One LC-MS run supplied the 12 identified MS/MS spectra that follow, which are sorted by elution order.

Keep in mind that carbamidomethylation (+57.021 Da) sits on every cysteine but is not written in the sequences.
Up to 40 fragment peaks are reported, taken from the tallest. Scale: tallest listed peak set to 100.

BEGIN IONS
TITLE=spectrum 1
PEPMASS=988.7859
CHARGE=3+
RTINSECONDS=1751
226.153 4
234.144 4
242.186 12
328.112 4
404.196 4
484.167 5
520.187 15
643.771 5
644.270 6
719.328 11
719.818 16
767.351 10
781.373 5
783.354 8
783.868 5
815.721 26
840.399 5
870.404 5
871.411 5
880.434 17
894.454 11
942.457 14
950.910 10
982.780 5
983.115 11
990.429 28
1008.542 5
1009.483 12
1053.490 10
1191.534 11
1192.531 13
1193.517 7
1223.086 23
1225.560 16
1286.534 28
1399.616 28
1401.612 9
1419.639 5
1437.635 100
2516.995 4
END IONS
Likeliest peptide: SSTEDPKDEPAELKPDSEDLSSQSSASK - high
Identified fragments:
| m/z | ion |
|---|---|
| 234.144 | y2 |
| 781.373 | y8 |
| 894.454 | y9 |
| 1009.483 | y10 |
| 1225.560 | y12 |
| 1437.635 | y14 |
| 719.328 | y14++ |
| 783.354 | y15++ |
| 1223.086 | y23++ |
| 520.187 | b5 |
| 1286.534 | b12 |
| 643.771 | b12++ |
| 1399.616 | b13 |
| 870.404 | b16++ |
| 1419.639 | y14-H2O |
| 982.780 | p-H2O+++ |
| 983.115 | p-NH3+++ |
| 226.153 | int PK |
| 242.186 | int LK |
| 644.270 | b12++ M+1 |

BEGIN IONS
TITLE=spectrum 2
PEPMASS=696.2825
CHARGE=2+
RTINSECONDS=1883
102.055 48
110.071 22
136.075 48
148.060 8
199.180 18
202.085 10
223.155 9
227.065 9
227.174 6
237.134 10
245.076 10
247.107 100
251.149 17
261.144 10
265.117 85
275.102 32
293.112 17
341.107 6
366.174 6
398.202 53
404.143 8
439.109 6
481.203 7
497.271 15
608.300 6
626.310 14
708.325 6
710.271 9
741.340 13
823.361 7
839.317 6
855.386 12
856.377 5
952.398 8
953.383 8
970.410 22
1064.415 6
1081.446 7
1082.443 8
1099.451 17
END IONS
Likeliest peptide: EYEDNDEVHIE - very high
Identified fragments:
| m/z | ion |
|---|---|
| 148.060 | y1 |
| 261.144 | y2 |
| 398.202 | y3 |
| 497.271 | y4 |
| 626.310 | y5 |
| 741.340 | y6 |
| 855.386 | y7 |
| 970.410 | y8 |
| 1099.451 | y9 |
| 293.112 | b2 |
| 608.300 | y5-H2O |
| 952.398 | y8-H2O |
| 953.383 | y8-NH3 |
| 1081.446 | y9-H2O |
| 275.102 | b2-H2O |
| 404.143 | b3-H2O |
| 102.055 | a1 |
| 265.117 | a2 |
| 223.155 | int HI-CO |
| 227.065 | int ED-H2O |
| 237.134 | int VH |
| 245.076 | int ED |
| 251.149 | int HI |
| 366.174 | int EVH |
| 481.203 | int DEVH |
| 110.071 | immonium H |
| 136.075 | immonium Y |
| 1082.443 | y9-H2O M+1 |

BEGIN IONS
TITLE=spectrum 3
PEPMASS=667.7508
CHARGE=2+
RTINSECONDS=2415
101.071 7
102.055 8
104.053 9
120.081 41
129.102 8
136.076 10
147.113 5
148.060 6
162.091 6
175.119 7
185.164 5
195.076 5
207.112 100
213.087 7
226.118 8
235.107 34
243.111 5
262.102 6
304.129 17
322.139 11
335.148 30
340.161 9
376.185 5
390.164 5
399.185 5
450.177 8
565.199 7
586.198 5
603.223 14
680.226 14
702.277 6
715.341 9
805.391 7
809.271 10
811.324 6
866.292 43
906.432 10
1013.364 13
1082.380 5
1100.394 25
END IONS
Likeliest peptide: SFSFGEDDDCR - very high
Identified fragments:
| m/z | ion |
|---|---|
| 175.119 | y1 |
| 335.148 | y2 |
| 450.177 | y3 |
| 565.199 | y4 |
| 680.226 | y5 |
| 809.271 | y6 |
| 866.292 | y7 |
| 1013.364 | y8 |
| 1100.394 | y9 |
| 235.107 | b2 |
| 322.139 | b3 |
| 1082.380 | y9-H2O |
| 304.129 | b3-H2O |
| 207.112 | a2 |
| 102.055 | immonium E |
| 120.081 | immonium F |

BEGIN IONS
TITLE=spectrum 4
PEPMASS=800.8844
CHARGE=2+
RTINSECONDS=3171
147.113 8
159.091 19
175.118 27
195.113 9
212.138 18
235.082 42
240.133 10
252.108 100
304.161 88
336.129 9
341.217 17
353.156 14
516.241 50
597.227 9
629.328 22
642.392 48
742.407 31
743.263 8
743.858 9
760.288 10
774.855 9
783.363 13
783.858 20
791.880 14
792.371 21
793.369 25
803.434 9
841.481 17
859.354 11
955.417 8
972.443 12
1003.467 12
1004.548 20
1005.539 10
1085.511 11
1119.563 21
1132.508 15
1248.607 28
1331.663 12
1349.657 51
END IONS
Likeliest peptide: NHTEDYVLLPDER - very high
Identified fragments:
| m/z | ion |
|---|---|
| 175.118 | y1 |
| 304.161 | y2 |
| 516.241 | y4 |
| 629.328 | y5 |
| 742.407 | y6 |
| 841.481 | y7 |
| 1004.548 | y8 |
| 1119.563 | y9 |
| 1248.607 | y10 |
| 1349.657 | y11 |
| 743.858 | y12++ |
| 252.108 | b2 |
| 353.156 | b3 |
| 597.227 | b5 |
| 760.288 | b6 |
| 859.354 | b7 |
| 972.443 | b8 |
| 1085.511 | b9 |
| 235.082 | b2-NH3 |
| 336.129 | b3-NH3 |
| 743.263 | b6-NH3 |
| 955.417 | b8-NH3 |
| 791.880 | p-H2O++ |
| 792.371 | p-NH3++ |

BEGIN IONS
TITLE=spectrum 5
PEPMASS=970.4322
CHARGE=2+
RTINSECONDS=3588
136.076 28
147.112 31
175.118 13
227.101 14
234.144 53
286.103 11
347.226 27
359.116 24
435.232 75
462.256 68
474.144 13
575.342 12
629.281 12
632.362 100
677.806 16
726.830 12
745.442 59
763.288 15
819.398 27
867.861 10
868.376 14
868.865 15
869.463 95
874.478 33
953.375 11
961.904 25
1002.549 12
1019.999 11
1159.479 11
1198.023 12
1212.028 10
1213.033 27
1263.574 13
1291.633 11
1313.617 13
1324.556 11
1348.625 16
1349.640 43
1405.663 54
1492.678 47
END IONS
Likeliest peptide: STN[+0.9840]GSSGGCEQELGLDLSK - very high
Identified fragments:
| m/z | ion |
|---|---|
| 147.112 | y1 |
| 234.144 | y2 |
| 347.226 | y3 |
| 462.256 | y4 |
| 575.342 | y5 |
| 632.362 | y6 |
| 745.442 | y7 |
| 874.478 | y8 |
| 1002.549 | y9 |
| 1291.633 | y11 |
| 1348.625 | y12 |
| 1405.663 | y13 |
| 1492.678 | y14 |
| 867.861 | y17-NH3++ |
| 286.103 | b3-H2O |
| 961.904 | p-NH3++ |

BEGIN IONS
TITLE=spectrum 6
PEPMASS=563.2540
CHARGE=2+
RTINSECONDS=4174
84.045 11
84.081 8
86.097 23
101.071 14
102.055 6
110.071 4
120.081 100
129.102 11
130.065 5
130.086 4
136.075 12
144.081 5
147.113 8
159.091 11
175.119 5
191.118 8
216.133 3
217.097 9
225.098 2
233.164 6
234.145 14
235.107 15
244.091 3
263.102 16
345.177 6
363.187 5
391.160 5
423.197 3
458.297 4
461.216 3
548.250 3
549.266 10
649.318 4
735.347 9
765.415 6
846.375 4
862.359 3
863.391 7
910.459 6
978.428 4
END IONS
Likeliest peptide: FDQWWESK - very high
Identified fragments:
| m/z | ion |
|---|---|
| 147.113 | y1 |
| 234.145 | y2 |
| 363.187 | y3 |
| 549.266 | y4 |
| 735.347 | y5 |
| 978.428 | y7 |
| 263.102 | b2 |
| 391.160 | b3 |
| 129.102 | y1-H2O |
| 130.086 | y1-NH3 |
| 216.133 | y2-H2O |
| 345.177 | y3-H2O |
| 846.375 | y6-NH3 |
| 423.197 | y6-H2O++ |
| 235.107 | a2 |
| 244.091 | int DQ |
| 84.045 | immonium E-H2O |
| 84.081 | immonium K-NH3 |
| 101.071 | immonium Q |
| 102.055 | immonium E |
| 120.081 | immonium F |
| 159.091 | immonium W |

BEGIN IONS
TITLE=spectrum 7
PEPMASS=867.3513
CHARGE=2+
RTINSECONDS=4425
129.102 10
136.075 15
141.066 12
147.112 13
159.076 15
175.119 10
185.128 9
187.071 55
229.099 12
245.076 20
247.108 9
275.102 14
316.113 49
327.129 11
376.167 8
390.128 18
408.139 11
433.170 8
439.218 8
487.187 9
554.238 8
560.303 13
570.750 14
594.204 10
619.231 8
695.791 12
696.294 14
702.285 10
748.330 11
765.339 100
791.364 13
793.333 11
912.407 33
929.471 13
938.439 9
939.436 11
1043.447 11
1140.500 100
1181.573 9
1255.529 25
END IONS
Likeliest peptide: ADEYDPMFPNDYEK - very high
Identified fragments:
| m/z | ion |
|---|---|
| 147.112 | y1 |
| 439.218 | y3 |
| 765.339 | y6 |
| 912.407 | y7 |
| 1043.447 | y8 |
| 1140.500 | y9 |
| 570.750 | y9++ |
| 1255.529 | y10 |
| 187.071 | b2 |
| 316.113 | b3 |
| 594.204 | b5 |
| 129.102 | y1-H2O |
| 159.076 | a2 |
| 229.099 | int PM |
| 245.076 | int DE |
| 327.129 | int PND |
| 376.167 | int PMF |
| 390.128 | int DEY-H2O |
| 408.139 | int DEY |
| 619.231 | int PNDYE |
| 136.075 | immonium Y |

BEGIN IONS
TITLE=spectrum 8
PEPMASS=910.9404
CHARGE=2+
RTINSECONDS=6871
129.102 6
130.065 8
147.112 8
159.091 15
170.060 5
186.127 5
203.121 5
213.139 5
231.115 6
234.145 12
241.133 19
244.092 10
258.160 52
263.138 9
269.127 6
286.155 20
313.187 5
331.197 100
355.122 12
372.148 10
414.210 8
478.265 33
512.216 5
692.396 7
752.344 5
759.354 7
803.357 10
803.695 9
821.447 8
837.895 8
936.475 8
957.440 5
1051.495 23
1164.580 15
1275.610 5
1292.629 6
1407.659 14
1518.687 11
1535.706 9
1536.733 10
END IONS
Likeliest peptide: WVQDQLDDETLFPSK - very high
Identified fragments:
| m/z | ion |
|---|---|
| 147.112 | y1 |
| 234.145 | y2 |
| 331.197 | y3 |
| 478.265 | y4 |
| 692.396 | y6 |
| 821.447 | y7 |
| 936.475 | y8 |
| 1051.495 | y9 |
| 1164.580 | y10 |
| 1292.629 | y11 |
| 1407.659 | y12 |
| 1535.706 | y13 |
| 286.155 | b2 |
| 414.210 | b3 |
| 129.102 | y1-H2O |
| 313.187 | y3-H2O |
| 1275.610 | y11-NH3 |
| 1518.687 | y13-NH3 |
| 759.354 | y13-H2O++ |
| 512.216 | b4-NH3 |
| 258.160 | a2 |
| 244.092 | int QD |
| 372.148 | int QDQ |
| 159.091 | immonium W |

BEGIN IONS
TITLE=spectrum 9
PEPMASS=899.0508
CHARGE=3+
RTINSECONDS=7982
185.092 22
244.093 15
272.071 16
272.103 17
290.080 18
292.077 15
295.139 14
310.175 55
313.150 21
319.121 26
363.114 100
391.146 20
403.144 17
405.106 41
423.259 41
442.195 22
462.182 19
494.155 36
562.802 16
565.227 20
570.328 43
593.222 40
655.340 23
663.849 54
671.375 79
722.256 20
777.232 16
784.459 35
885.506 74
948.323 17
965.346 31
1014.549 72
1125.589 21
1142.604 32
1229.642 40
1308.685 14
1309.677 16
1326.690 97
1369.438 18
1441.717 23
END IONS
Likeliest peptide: MACMVENECEDPSQETITFLYK - very high
Identified fragments:
| m/z | ion |
|---|---|
| 310.175 | y2 |
| 423.259 | y3 |
| 570.328 | y4 |
| 671.375 | y5 |
| 784.459 | y6 |
| 885.506 | y7 |
| 1014.549 | y8 |
| 1142.604 | y9 |
| 1229.642 | y10 |
| 1326.690 | y11 |
| 663.849 | y11++ |
| 1441.717 | y12 |
| 363.114 | b3 |
| 494.155 | b4 |
| 593.222 | b5 |
| 965.346 | b8 |
| 1369.438 | b11 |
| 1125.589 | y9-NH3 |
| 562.802 | y9-H2O++ |
| 1308.685 | y11-H2O |
| 655.340 | y11-NH3++ |
| 948.323 | b8-NH3 |
| 565.227 | a5 |
| 185.092 | int PS |
| 244.093 | int EN |
| 272.071 | int EC-H2O |
| 290.080 | int EC |
| 292.077 | int CM |
| 295.139 | int PSQ-H2O |
| 313.150 | int PSQ |
| 391.146 | int CMV |
| 405.106 | int CED |
| 442.195 | int PSQE |
| 462.182 | int ACMV |

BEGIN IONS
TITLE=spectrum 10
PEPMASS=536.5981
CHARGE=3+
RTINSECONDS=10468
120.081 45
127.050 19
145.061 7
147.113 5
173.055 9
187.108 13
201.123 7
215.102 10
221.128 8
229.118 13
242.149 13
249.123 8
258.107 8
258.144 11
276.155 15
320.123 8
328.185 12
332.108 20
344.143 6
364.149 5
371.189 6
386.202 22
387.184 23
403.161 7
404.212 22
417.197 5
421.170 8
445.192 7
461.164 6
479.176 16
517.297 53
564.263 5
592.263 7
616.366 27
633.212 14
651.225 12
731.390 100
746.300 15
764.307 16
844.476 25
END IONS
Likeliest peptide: GDFTDDIIDVIQEK - very high
Identified fragments:
| m/z | ion |
|---|---|
| 147.113 | y1 |
| 276.155 | y2 |
| 404.212 | y3 |
| 517.297 | y4 |
| 616.366 | y5 |
| 731.390 | y6 |
| 844.476 | y7 |
| 173.055 | b2 |
| 320.123 | b3 |
| 421.170 | b4 |
| 651.225 | b6 |
| 764.307 | b7 |
| 258.144 | y2-H2O |
| 386.202 | y3-H2O |
| 387.184 | y3-NH3 |
| 403.161 | b4-H2O |
| 633.212 | b6-H2O |
| 746.300 | b7-H2O |
| 145.061 | a2 |
| 187.108 | int DV-CO |
| 201.123 | int DI-CO |
| 215.102 | int DV |
| 221.128 | int FT-CO |
| 229.118 | int DI |
| 242.149 | int IQ |
| 249.123 | int FT |
| 258.107 | int QE |
| 328.185 | int IDV |
| 332.108 | int TDD |
| 344.143 | int DDI |
| 364.149 | int DFT |
| 371.189 | int IQE |
| 445.192 | int TDDI |
| 479.176 | int DFTD |
| 120.081 | immonium F |

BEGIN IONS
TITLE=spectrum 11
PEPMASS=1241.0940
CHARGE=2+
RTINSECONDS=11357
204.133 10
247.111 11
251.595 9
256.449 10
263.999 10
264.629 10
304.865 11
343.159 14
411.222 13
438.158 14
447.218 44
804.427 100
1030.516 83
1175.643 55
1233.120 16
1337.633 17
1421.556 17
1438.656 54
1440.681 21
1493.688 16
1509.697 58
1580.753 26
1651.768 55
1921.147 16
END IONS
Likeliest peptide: VGDAICTIAAATCFPEPFINEGK - high
Identified fragments:
| m/z | ion |
|---|---|
| 204.133 | y2 |
| 447.218 | y4 |
| 804.427 | y7 |
| 1030.516 | y9 |
| 1438.656 | y12 |
| 1509.697 | y13 |
| 1580.753 | y14 |
| 1651.768 | y15 |
| 343.159 | b4 |

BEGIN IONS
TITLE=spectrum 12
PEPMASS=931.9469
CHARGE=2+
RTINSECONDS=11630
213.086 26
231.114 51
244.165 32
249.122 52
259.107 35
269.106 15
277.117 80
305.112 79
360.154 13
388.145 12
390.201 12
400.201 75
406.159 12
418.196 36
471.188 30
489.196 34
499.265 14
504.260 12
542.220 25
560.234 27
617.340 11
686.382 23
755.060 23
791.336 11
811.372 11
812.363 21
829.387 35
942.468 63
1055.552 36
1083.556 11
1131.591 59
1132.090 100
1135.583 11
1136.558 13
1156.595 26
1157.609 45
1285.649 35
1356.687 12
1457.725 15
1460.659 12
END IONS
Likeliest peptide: EFETAETLLNSEVHML - very high
Identified fragments:
| m/z | ion |
|---|---|
| 400.201 | y3 |
| 499.265 | y4 |
| 829.387 | y7 |
| 942.468 | y8 |
| 1055.552 | y9 |
| 1156.595 | y10 |
| 1285.649 | y11 |
| 1356.687 | y12 |
| 1457.725 | y13 |
| 277.117 | b2 |
| 406.159 | b3 |
| 811.372 | y7-H2O |
| 812.363 | y7-NH3 |
| 259.107 | b2-H2O |
| 388.145 | b3-H2O |
| 489.196 | b4-H2O |
| 560.234 | b5-H2O |
| 249.122 | a2 |
| 269.106 | int HM |

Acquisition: Species sampled: Homo sapiens. Sample conditions: strain: K562; treatment: none (nuclear proteome); extract: nuclear extract, FASP digest; method: label-free, SAX fractionation; fraction: SAX pH 3. Ions fragmented via HCD.